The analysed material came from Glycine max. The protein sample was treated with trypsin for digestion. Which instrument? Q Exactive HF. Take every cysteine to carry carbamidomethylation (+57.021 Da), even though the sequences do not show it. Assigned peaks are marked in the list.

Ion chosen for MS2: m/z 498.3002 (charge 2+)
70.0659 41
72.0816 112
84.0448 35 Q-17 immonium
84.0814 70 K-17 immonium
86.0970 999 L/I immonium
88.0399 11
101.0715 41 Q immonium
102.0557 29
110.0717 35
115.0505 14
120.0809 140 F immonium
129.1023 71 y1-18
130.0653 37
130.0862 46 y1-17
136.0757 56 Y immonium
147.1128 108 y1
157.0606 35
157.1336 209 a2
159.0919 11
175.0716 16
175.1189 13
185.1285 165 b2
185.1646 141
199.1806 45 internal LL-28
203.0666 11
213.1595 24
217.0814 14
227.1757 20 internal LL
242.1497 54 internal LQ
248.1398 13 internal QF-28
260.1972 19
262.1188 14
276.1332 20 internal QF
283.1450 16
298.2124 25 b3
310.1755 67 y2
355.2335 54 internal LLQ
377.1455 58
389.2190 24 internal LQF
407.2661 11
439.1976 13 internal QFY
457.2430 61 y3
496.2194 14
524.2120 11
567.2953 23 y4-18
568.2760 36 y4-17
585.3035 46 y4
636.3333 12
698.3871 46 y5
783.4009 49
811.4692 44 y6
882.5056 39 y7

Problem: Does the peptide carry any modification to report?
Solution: No, none to report.

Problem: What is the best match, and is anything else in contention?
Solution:
#1 LALLQFYK (confident, 99%)

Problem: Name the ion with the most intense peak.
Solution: m/z 86.0970: L/I immonium, the immonium ion of leucine or isoleucine.

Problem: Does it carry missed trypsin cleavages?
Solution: None.